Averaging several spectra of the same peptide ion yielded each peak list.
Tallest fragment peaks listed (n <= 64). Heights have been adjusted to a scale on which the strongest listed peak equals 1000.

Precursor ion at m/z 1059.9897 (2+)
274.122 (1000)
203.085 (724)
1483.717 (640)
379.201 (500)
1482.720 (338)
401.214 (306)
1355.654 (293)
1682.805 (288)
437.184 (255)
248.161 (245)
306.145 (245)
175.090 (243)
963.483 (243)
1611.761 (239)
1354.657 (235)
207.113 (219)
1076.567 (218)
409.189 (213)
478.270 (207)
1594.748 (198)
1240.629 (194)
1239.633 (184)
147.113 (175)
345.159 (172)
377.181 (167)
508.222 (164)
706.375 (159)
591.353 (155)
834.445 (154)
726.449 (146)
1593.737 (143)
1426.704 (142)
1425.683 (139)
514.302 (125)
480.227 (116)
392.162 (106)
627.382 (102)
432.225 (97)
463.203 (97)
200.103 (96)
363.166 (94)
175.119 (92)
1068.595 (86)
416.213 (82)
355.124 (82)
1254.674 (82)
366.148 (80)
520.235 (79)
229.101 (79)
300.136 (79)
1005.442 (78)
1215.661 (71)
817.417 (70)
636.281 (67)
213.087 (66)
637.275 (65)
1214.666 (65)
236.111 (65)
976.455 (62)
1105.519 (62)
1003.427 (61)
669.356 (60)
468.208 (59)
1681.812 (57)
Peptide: AMAYAQ(deam)GADYLEQDLVMTK, high
Modifications: deamidation on Q6 | Elemental formula: C92H143N21O32S2 | Cleavages seen: 17 of 18 | Protein: Glycerophosphodiester phosphodiesterase, periplasmic (glpQ, P09394) | Residues: 52-70 | Taxon: Escherichia coli | Order not fixed by the main ion series: A1-M2
Interpreted peaks: y1 +K (147.11) | y2 +T (248.16) | y3 +M (379.20) | y4 +V (478.27) | y5 +L (591.35) | y6 +D (706.38) | y7 +Q (834.45) | y8 +E (963.48) | y9 +L (1076.57) | y10 +Y (1239.63) | y11 +D (1354.66) | y12 +A (1425.68) | y13 +G (1482.72) | y14 +Q(deam) (1611.76) | y15 +A (1682.81) | b2 +AM (203.09) | b3 +A (274.12) | b4 +Y (437.18) | b5 +A (508.22) | y7-17 (817.42) | y14-18 (1593.74) | y14-17 (1594.75) | a2 (175.09) | a4 (409.19) | a5 (480.23) | int(AYA) (306.15) | int(MAY) (366.15) | y10+i (1240.63) | y11+i (1355.65) | y12+i (1426.70)

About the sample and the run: Sample organism: Escherichia coli. The spectra were recorded with HCD fragmentation.